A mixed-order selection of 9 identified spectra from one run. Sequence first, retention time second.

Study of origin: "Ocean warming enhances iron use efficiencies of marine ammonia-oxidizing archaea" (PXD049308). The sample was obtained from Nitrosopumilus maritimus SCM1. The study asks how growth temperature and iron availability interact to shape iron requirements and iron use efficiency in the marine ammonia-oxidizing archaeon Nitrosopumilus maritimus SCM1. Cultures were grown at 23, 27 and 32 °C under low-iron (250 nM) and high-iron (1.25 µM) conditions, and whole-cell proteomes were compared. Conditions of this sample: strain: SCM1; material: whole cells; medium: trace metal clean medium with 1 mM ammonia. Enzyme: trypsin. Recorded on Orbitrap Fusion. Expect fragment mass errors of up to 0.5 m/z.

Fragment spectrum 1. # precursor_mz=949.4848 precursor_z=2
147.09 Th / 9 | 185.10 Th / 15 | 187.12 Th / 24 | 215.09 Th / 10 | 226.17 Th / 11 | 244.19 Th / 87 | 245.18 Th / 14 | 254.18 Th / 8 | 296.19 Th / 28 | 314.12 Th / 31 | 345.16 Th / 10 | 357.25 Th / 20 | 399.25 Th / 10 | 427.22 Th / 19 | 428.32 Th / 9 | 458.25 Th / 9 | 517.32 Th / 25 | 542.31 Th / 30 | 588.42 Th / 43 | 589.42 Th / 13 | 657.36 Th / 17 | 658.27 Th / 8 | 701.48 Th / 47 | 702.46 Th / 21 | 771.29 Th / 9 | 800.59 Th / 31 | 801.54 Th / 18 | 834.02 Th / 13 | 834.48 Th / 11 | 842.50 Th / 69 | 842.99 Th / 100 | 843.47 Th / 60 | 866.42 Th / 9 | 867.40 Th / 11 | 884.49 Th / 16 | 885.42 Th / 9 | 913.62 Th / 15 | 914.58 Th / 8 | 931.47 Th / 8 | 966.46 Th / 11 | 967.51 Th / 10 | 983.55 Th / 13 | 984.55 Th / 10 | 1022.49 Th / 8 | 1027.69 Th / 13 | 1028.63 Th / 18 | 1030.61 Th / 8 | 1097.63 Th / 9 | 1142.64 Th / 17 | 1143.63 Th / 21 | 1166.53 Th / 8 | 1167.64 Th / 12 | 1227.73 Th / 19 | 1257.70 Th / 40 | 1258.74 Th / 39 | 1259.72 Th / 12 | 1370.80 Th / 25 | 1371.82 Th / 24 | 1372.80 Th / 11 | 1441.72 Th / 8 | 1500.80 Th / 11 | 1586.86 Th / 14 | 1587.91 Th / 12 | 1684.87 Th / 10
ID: DVPSELDDNLVLAC(cam)IPK
Confidence: 0.99
Fragment assignments: 147.09: y1 | 187.12: a2 | 215.09: b2 | 226.17: y2-H2O | 244.19: y2 | 357.25: y3 | 399.25: b4 | 517.32: y4 | 588.42: y5 | 589.42: y5+i | 701.48: y6 | 702.46: y6+i | 800.59: y7 | 801.54: y7+i | 842.50: y15^2 | 913.62: y8 | 914.58: y8+i | 1027.69: y9 | 1142.64: y10 | 1257.70: y11 | 1258.74: y11+i | 1370.80: y12 | 1371.82: y12+i | 1586.86: y14 | 1587.91: y14+i
Retention time: 41.8 min

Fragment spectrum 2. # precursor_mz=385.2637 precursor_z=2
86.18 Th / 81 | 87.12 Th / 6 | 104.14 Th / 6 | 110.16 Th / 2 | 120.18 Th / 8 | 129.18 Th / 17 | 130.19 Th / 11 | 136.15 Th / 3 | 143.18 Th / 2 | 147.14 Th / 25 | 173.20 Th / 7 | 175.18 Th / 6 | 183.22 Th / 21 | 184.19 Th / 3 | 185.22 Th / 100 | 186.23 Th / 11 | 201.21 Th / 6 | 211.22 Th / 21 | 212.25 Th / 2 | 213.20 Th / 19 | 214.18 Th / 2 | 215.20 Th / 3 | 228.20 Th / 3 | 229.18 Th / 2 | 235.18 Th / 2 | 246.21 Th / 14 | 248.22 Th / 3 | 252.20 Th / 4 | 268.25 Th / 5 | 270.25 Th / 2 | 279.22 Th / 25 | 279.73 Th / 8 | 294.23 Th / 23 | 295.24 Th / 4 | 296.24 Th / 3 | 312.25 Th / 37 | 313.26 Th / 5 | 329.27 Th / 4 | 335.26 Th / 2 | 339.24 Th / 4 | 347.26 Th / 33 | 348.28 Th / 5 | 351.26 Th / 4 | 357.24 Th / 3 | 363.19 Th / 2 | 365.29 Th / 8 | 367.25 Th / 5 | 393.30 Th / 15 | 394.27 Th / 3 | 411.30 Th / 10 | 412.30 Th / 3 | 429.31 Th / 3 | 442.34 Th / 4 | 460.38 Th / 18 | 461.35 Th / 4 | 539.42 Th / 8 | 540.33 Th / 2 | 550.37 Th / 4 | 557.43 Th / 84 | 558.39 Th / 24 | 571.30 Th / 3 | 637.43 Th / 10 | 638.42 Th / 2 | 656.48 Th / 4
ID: IVPLTVK
Confidence: 0.99
Fragment assignments: 129.18: y1-H2O | 147.14: y1 | 185.22: a2 | 213.20: b2 | 228.20: y2-H2O | 246.21: y2 | 279.22: y5^2 | 347.26: y3 | 442.34: y4-H2O | 460.38: y4 | 461.35: y4+i | 539.42: y5-H2O | 557.43: y5 | 558.39: y5+i | 656.48: y6
Retention time: 15.2 min

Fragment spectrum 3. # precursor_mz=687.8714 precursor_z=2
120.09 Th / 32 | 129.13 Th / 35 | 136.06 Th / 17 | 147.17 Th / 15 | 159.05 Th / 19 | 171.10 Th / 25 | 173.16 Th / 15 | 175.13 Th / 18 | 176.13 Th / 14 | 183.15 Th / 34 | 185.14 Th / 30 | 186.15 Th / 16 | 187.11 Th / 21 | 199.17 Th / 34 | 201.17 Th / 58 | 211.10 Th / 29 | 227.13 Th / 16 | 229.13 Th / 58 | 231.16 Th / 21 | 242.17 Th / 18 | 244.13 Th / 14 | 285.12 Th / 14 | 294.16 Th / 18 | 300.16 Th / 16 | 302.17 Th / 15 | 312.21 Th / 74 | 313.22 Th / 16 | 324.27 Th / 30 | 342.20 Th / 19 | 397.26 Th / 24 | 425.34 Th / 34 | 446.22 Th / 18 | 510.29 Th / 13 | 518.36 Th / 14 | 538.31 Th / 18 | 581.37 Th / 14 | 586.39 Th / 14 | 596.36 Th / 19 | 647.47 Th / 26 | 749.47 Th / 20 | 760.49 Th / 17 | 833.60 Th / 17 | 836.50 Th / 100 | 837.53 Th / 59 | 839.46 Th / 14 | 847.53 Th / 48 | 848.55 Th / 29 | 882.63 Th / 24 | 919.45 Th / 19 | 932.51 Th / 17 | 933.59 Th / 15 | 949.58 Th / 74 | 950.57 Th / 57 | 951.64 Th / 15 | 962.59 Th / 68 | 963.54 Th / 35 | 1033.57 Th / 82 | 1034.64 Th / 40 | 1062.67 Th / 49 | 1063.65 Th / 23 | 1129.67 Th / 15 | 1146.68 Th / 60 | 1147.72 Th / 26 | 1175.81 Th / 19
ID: EVIADSIELMVR
Confidence: 0.99
Fragment assignments: 175.13: y1 | 201.17: a2 | 211.10: b2-H2O | 229.13: b2 | 324.27: b3-H2O | 342.20: b3 | 510.29: b5-H2O | 518.36: y4 | 647.47: y5 | 760.49: y6 | 839.46: b8-H2O | 847.53: y7 | 848.55: y7+i | 962.59: y8 | 963.54: y8+i | 1033.57: y9 | 1034.64: y9+i | 1129.67: y10-NH3 | 1146.68: y10 | 1147.72: y10+i
Retention time: 42.6 min

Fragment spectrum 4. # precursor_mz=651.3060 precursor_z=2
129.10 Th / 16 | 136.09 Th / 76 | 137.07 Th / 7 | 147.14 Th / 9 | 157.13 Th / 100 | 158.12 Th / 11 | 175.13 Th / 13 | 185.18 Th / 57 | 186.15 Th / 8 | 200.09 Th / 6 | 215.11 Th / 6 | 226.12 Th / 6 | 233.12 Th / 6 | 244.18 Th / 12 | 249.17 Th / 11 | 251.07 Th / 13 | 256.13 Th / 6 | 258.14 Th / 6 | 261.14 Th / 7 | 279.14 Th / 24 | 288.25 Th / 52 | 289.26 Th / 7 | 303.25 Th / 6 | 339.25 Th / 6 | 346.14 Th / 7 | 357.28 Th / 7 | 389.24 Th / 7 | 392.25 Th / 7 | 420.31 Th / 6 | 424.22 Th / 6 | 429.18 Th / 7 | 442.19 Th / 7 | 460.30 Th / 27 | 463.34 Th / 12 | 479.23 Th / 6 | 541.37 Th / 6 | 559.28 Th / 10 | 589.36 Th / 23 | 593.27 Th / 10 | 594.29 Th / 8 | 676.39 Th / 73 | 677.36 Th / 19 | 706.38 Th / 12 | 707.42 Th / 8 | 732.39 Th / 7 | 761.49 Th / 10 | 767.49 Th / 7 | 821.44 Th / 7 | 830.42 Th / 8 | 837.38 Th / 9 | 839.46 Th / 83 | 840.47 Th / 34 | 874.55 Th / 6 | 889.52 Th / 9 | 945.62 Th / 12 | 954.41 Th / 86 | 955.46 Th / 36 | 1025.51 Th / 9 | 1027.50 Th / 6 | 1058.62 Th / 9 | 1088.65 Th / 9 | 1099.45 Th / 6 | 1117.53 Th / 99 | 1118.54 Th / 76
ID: AIYDYSEGDLR
Confidence: 0.99
Fragment assignments: 136.09: immonium Y | 157.13: a2 | 175.13: y1 | 185.18: b2 | 288.25: y2 | 420.31: y7^2 | 442.19: y4-H2O | 460.30: y4 | 463.34: b4 | 559.28: y9^2 | 589.36: y5 | 676.39: y6 | 677.36: y6+i | 821.44: y7-H2O | 839.46: y7 | 840.47: y7+i | 954.41: y8 | 955.46: y8+i | 1117.53: y9 | 1118.54: y9+i
Retention time: 20.2 min

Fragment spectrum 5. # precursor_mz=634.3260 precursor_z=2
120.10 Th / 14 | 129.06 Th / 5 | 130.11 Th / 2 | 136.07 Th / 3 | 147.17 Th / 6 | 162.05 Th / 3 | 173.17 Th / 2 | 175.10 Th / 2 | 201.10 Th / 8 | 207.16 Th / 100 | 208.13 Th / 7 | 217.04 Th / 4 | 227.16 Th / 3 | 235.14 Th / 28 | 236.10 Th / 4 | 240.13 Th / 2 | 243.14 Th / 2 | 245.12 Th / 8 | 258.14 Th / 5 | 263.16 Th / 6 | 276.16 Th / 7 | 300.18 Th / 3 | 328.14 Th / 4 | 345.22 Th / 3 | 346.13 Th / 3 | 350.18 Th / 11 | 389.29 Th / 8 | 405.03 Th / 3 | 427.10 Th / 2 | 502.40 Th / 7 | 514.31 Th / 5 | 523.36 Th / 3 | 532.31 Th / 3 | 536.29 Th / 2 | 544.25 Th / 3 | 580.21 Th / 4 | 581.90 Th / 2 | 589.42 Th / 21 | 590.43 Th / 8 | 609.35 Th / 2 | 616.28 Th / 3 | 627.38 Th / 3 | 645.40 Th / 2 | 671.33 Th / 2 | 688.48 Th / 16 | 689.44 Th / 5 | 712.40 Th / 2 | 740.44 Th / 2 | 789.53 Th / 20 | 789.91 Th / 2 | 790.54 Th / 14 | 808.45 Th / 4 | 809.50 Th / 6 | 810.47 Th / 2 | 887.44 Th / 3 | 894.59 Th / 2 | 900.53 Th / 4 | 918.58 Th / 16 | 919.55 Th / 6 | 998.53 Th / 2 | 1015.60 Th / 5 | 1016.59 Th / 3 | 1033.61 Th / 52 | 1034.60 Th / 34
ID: SFDETVSLLEK
Confidence: 0.99
Fragment assignments: 120.10: immonium F | 147.17: y1 | 207.16: a2 | 235.14: b2 | 276.16: y2 | 350.18: b3 | 389.29: y3 | 502.40: y4 | 580.21: b5 | 589.42: y5 | 590.43: y5+i | 688.48: y6 | 689.44: y6+i | 789.53: y7 | 900.53: y8-H2O | 918.58: y8 | 919.55: y8+i | 1015.60: y9-H2O | 1033.61: y9 | 1034.60: y9+i
Retention time: 30.7 min

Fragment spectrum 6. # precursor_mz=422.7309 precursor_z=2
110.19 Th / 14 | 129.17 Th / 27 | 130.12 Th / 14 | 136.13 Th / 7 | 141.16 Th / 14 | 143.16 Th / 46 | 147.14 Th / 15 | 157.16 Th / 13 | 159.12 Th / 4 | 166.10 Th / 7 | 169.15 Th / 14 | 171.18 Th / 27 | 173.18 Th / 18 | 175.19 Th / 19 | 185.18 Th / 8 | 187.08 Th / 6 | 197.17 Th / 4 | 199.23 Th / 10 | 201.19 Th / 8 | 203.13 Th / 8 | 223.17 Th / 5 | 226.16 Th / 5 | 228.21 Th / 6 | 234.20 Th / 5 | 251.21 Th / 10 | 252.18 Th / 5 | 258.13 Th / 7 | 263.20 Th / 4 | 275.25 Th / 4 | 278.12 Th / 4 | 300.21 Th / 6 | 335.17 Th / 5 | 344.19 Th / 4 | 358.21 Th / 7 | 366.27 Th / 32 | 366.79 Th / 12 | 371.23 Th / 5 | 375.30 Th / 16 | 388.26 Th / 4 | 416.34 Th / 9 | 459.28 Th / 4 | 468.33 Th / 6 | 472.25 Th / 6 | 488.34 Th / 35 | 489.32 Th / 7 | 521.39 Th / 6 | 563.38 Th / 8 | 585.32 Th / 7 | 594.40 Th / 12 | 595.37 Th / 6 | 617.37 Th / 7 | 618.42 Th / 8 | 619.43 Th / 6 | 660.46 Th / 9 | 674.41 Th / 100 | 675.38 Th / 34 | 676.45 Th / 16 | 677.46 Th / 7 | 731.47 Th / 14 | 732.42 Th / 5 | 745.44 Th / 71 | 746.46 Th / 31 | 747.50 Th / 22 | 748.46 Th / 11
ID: VAGELAER
Confidence: 0.99
Fragment assignments: 143.16: a2 | 157.16: y1-H2O | 171.18: b2 | 175.19: y1 | 228.21: b3 | 358.21: y3-NH3 | 375.30: y3 | 488.34: y4 | 489.32: y4+i | 617.37: y5 | 674.41: y6 | 675.38: y6+i | 745.44: y7 | 746.46: y7+i
Retention time: 6.1 min

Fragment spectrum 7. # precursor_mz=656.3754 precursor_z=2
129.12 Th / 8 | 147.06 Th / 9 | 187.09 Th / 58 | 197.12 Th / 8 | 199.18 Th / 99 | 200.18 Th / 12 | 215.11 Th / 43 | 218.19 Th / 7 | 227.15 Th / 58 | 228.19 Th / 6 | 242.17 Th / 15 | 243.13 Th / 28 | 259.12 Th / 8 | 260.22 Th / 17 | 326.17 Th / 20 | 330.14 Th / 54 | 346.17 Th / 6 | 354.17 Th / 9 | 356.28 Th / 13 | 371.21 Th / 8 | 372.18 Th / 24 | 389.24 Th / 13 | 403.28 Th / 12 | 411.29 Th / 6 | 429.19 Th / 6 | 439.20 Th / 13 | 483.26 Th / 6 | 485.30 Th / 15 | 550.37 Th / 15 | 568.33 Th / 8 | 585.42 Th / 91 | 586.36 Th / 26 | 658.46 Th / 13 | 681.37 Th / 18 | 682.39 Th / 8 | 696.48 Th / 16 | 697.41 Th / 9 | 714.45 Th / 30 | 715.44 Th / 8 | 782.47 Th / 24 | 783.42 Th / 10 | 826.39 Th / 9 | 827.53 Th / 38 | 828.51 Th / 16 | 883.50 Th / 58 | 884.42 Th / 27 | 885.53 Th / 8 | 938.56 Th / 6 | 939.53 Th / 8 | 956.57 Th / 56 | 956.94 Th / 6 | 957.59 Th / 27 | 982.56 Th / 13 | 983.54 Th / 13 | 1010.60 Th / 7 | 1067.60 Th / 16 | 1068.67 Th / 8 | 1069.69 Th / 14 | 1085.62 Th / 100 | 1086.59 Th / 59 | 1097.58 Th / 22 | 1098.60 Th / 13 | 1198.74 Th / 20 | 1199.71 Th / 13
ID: ILEELEPVEIK
Confidence: 0.99
Fragment assignments: 129.12: y1-H2O | 147.06: y1 | 199.18: a2 | 227.15: b2 | 242.17: y2-H2O | 260.22: y2 | 356.28: b3 | 371.21: y3-H2O | 372.18: y3-NH3 | 389.24: y3 | 485.30: b4 | 568.33: y5-NH3 | 585.42: y5 | 586.36: y5+i | 696.48: y6-H2O | 714.45: y6 | 715.44: y6+i | 827.53: y7 | 828.51: y7+i | 938.56: y8-H2O | 939.53: y8-NH3 | 956.57: y8 | 1067.60: y9-H2O | 1068.67: y9-H2O+i | 1085.62: y9 | 1086.59: y9+i | 1198.74: y10 | 1199.71: y10+i
Retention time: 30.7 min

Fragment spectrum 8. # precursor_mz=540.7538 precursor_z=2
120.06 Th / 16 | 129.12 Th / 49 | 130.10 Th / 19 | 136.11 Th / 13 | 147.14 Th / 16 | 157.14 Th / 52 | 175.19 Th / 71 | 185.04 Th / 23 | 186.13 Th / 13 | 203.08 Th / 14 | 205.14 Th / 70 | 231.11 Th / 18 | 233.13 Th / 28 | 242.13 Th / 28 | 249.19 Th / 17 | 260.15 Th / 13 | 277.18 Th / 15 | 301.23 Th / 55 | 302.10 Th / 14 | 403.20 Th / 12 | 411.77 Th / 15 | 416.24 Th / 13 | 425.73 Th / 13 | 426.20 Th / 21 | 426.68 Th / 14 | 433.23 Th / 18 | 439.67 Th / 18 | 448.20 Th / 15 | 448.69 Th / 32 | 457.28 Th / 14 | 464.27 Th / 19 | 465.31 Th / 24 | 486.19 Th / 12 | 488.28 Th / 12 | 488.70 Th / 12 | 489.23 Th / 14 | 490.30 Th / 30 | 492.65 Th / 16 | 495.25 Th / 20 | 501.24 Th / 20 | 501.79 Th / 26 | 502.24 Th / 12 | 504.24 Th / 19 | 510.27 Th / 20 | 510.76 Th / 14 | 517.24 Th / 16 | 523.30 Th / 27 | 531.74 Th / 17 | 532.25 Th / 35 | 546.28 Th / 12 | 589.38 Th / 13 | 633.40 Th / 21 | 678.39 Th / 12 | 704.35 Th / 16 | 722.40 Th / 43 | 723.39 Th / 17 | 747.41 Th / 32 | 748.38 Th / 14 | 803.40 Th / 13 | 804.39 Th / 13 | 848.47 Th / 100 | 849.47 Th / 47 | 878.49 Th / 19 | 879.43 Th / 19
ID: TMTNSIEER
Confidence: 0.99
Fragment assignments: 157.14: y1-H2O | 175.19: y1 | 205.14: a2 | 233.13: b2 | 433.23: y3 | 448.20: b4 | 490.30: y8^2 | 517.24: b5-H2O | 531.74: p-H2O^2 | 546.28: y4 | 633.40: y5 | 747.41: y6 | 748.38: y6+i | 848.47: y7 | 849.47: y7+i
Retention time: 7.1 min

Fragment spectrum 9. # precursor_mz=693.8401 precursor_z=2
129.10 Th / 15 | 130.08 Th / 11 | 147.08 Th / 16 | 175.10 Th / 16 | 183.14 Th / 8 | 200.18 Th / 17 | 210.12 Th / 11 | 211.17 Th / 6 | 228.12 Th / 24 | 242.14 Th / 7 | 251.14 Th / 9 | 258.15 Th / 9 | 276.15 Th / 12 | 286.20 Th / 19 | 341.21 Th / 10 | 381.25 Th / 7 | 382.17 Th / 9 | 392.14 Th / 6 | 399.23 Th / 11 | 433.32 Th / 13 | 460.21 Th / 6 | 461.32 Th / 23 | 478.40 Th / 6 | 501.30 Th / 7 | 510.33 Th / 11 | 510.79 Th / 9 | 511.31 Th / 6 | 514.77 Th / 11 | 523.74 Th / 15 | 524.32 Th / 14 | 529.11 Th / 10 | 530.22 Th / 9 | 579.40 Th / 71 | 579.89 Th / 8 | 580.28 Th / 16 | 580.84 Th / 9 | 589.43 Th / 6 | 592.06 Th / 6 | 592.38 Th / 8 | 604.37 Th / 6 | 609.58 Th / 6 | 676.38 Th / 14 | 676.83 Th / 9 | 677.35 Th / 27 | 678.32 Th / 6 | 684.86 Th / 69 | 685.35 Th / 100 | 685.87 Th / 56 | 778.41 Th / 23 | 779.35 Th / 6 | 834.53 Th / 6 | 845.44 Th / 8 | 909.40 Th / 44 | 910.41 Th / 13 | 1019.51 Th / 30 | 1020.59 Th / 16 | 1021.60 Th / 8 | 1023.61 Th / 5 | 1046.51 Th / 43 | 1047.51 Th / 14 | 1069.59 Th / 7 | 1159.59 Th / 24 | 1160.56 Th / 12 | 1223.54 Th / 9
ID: QVLHMTSENAEK
Confidence: 0.99
Fragment assignments: 129.10: y1-H2O | 147.08: y1 | 200.18: a2 | 210.12: b2-H2O | 228.12: b2 | 258.15: y2-H2O | 276.15: y2 | 341.21: b3 | 399.23: b7^2 | 460.21: b4-H2O | 461.32: y4 or b4-NH3 | 478.40: b4 | 523.74: y9^2 | 592.38: b5-NH3 | 677.35: y6 | 678.32: y6+i | 684.86: p-H2O^2 | 778.41: y7 | 909.40: y8 | 910.41: y8+i | 1023.61: b9-NH3 | 1046.51: y9 | 1047.51: y9+i | 1159.59: y10 | 1160.56: y10+i | 1223.54: b11-NH3
Retention time: 7.3 min